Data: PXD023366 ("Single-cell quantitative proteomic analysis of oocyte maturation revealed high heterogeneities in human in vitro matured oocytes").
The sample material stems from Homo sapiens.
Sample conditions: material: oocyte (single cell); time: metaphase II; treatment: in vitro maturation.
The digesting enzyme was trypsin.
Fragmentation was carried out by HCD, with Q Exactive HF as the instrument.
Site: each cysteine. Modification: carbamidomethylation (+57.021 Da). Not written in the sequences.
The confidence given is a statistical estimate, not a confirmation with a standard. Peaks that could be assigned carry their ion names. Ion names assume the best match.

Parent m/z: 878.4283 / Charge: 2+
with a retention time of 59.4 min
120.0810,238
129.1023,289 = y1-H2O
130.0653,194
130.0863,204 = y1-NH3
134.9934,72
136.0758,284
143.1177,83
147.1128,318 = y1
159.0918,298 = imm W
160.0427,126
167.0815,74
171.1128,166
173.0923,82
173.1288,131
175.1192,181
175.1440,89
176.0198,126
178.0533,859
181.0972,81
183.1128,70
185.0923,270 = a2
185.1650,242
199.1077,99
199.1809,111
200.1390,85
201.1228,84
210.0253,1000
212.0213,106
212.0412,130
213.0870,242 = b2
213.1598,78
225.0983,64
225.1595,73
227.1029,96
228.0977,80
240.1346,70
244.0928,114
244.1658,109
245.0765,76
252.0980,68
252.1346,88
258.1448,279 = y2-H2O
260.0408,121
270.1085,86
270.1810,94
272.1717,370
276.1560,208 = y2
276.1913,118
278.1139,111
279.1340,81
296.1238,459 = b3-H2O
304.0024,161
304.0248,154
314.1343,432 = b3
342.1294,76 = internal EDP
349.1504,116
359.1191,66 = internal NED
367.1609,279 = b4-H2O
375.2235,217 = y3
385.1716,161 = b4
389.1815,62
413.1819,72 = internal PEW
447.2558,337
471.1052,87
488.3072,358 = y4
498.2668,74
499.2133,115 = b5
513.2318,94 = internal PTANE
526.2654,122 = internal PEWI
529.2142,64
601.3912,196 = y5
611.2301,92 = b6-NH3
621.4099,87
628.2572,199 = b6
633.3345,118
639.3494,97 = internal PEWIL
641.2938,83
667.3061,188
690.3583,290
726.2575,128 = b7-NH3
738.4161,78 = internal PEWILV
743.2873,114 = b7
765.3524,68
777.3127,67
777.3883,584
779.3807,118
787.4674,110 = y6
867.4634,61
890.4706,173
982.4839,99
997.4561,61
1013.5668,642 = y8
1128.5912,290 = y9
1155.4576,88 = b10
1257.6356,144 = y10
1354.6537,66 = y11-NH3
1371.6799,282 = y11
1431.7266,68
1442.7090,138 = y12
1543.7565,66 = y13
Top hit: DPTANEDPEWILVEK
Reliability: 99%
PTMs: none | Chemical formula: C78H118N18O28 | Mass error: +3.3 ppm | Organism: Homo sapiens | Termini: one end was not made by the enzyme | Order not fixed by the main ion series: D1-P2, P8-E9